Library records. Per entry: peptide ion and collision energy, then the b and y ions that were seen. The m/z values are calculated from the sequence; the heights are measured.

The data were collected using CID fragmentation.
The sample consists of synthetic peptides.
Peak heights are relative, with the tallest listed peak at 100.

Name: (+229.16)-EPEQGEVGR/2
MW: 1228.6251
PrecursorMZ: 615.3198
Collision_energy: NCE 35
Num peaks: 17
175.12 1 y1+
230.63 16 y4++
331.21 51 y3+
359.21 53 b1+
436.22 2 y8++
456.27 1 b2+
460.25 1 y4+
517.27 5 y5+
585.31 23 b3+
645.33 19 y6+
713.37 9 b4+
770.39 6 b5+
774.37 2 y7+
871.43 100 y8+
899.43 39 b6+
998.50 10 b7+
1055.52 7 b8+

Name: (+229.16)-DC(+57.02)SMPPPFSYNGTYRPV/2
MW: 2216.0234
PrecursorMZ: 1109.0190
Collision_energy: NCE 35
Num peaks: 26
345.20 10 b1+
505.23 10 b2+
534.30 2 y4+
592.26 29 b3+
692.37 3 y6+
699.35 2 y12++
723.30 54 b4+
747.87 4 y13++
806.42 4 y7+
820.35 9 b5+
917.41 2 b6+
969.48 4 y8+
1001.95 16 b15++
1050.48 4 b16++
1056.51 6 y9+
1161.53 4 b8+
1203.58 2 y10+
1248.56 2 b9+
1300.63 8 y11+
1397.68 20 y12+
1411.62 2 b10+
1494.74 100 y13+
1525.67 2 b11+
1625.78 5 y14+
1712.81 4 y15+
1872.84 6 y16+

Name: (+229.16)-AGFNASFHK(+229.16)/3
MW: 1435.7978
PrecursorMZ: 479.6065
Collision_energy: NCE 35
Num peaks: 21
188.64 2 y1++
257.17 79 y2++
301.21 3 b1+
330.71 23 y3++
358.23 8 b2+
374.22 14 y4++
376.28 100 y1+
409.74 10 y5++
466.76 24 y6++
505.30 16 b3+
513.33 86 y2+
531.27 22 b8++
540.30 24 y7++
568.81 5 y8++
619.34 26 b4+
660.40 23 y3+
690.38 20 b5+
747.44 7 y4+
777.41 32 b6+
818.47 2 y5+
924.48 32 b7+

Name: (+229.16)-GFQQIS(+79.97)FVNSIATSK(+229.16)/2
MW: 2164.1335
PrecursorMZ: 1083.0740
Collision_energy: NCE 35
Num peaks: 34
376.28 80 y1+
434.26 15 b2+
463.31 24 y2+
475.28 4 y7++
524.81 6 y8++
562.32 22 b3+
564.36 33 y3+
598.35 4 y9++
635.39 57 y4+
690.38 62 b4+
738.39 10 y11++
748.48 25 y5+
802.42 15 y12++
803.46 67 b5+
835.51 38 y6+
866.45 11 y13++
939.98 24 y14++
949.55 76 y7+
970.46 30 b6+
1048.62 100 y8+
1117.53 16 b7+
1195.69 67 y9+
1216.60 29 b8+
1330.64 19 b9+
1362.69 30 y10+
1417.67 12 b10+
1475.77 12 y11+
1530.76 7 b11+
1601.79 11 b12+
1603.83 3 y12+
1702.84 3 b13+
1731.89 1 y13+
1789.87 10 b14+
1878.96 2 y14+